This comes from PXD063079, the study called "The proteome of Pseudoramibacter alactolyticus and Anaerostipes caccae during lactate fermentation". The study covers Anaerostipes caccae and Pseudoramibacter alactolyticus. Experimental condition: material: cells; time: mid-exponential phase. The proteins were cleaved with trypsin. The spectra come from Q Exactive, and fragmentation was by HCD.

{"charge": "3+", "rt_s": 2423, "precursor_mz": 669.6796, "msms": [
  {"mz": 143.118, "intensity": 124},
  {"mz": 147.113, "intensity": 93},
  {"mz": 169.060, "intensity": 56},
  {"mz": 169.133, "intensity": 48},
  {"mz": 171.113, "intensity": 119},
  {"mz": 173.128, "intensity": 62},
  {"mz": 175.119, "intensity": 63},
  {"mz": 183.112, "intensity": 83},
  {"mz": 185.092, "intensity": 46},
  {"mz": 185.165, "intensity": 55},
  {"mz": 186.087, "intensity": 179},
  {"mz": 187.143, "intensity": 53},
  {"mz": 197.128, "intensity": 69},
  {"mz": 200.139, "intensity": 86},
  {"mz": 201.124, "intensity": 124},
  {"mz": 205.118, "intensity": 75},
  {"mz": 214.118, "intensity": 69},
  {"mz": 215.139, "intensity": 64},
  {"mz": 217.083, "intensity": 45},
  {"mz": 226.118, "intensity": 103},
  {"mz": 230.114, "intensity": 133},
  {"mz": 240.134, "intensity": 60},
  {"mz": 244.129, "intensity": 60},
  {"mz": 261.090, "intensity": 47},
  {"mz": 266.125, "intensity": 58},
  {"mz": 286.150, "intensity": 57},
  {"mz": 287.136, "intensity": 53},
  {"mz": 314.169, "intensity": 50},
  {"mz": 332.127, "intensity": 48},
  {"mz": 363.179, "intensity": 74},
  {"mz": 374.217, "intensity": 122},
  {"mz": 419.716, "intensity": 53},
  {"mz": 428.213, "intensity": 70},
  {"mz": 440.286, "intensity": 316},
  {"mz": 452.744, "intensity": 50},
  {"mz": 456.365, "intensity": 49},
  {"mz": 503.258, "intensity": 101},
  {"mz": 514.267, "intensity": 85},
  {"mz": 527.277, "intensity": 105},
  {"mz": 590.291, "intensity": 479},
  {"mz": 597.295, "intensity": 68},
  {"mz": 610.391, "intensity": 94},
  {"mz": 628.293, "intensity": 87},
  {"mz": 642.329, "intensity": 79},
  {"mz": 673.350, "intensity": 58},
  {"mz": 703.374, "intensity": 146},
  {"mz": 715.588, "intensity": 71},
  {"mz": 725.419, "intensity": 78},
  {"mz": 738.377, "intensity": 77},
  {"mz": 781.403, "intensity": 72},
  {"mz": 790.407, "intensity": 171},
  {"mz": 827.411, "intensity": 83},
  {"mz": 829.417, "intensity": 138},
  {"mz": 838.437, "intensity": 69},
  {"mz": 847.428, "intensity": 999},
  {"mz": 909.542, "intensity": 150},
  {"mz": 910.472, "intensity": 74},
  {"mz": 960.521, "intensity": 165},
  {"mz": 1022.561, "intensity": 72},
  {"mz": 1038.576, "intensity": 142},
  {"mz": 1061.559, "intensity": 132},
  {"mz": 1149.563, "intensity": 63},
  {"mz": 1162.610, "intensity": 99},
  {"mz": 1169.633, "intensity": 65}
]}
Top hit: GQTQVMTVTTLGSLSEAQR
Est. probability: 99%
PTMs: none
Calculated monoisotopic mass: 2006.0103 Da
Precursor mass error: +3.3 ppm
Bonds covered: 13 of 18
Source protein: Polyribonucleotide nucleotidyltransferase (pnp, B0M9S4)
Residues: 361-379
Organism: Anaerostipes caccae
Precursor neutral mass: 2006.017 Da
Order not shown by the fragments: G1-Q2, Q4-V5, M6-V8, A17-Q18
Peak assignments: b2-NH3 (169.060); internal TV-CO (173.128); y1 (175.119); internal TV-H2O (183.112); b2 (186.087); internal TL-CO (187.143); internal TL-H2O (197.128); internal TV (201.124); internal TL (215.139); internal SE (217.083); internal QT (230.114); y2-NH3 (286.150); b3 (287.136); y3 (374.217); y4 (503.258); b5 (514.267); y5 (590.291); y13-NH3(2+) (673.350); y6 (703.374); y14-H2O(2+) (738.377); y7 (790.407); b8-H2O (827.411); y8-H2O (829.417); y8 (847.428); y9 (960.521); y10 (1061.559); y11 (1162.610)
Probably co-isolated: AVMEALDGLPPVK/2 at m/z 670.37, with y1 (147.113); b2 (171.113); y4 (440.286); y6 (610.391); y7 (725.419); y9 (909.542); y11 (1169.633)